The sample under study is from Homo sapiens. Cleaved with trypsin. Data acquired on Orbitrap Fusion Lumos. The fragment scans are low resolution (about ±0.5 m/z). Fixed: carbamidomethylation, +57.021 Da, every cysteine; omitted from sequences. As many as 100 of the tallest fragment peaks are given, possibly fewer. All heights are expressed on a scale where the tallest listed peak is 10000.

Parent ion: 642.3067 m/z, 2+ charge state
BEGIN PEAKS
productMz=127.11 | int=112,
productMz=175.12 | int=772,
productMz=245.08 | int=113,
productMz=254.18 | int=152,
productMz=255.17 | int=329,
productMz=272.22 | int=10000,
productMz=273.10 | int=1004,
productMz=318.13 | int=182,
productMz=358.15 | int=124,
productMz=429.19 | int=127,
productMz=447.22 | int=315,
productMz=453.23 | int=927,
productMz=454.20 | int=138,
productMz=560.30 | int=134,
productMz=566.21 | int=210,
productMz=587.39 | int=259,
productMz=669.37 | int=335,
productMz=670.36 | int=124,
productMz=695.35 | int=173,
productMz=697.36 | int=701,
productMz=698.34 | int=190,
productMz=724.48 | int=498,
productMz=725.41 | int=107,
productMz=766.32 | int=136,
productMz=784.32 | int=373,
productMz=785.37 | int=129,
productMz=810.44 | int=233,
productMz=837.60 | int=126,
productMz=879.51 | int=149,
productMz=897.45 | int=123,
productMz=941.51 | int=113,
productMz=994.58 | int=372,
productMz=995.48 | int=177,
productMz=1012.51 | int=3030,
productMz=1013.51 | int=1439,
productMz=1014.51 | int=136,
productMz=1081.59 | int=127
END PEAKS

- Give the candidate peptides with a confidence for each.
  1. AMDELHSLDPR, probability 0.99

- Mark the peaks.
  272.22 -> y2, 1012.51 -> b9, 1013.51 -> b9 iso1, 697.36 -> b6, 724.48 -> y6, 784.32 -> b7, 994.58 -> b9-H2O, 669.37 -> a6, 255.17 -> y2-NH3, 447.22 -> b4, 587.39 -> y5, 698.34 -> b6 iso1, 995.48 -> b9-H2O iso1, 560.30 -> b5, 785.37 -> b7 iso1, 897.45 -> b8, 725.41 -> y6 iso1

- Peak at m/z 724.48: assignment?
  It is y6 at m/z 724.48: the last 6 residues (HSLDPR), charge 1+.

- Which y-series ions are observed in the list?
  y2, y5 and y6.